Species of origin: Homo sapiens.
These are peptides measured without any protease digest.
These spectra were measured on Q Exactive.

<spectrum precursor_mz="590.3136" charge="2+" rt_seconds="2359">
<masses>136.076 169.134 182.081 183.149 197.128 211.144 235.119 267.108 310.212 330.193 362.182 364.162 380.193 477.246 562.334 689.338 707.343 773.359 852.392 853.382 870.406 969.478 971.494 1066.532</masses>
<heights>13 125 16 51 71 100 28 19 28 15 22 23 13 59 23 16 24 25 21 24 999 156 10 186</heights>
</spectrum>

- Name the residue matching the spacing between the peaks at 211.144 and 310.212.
  It works out to 99.068, which fits valine (V) (residue mass 99.068).

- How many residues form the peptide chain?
  Residues: 10.

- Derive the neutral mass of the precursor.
  Neutral mass = 2 × (m/z − 1.00728) = 1178.613 Da.

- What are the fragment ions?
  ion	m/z
y7	870.406
y9	1066.532
y8	969.478
int. PV-CO	169.134
b2	211.144
int. PV	197.128
a2	183.149
b3	310.212
y6	773.359
y7-NH3	853.382
y7-H2O	852.392
int. PYRGNT	689.338
y1	182.081
imm(Y)	136.076

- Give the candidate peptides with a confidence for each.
  IPVPYRGNTY
Confidence: high, 99%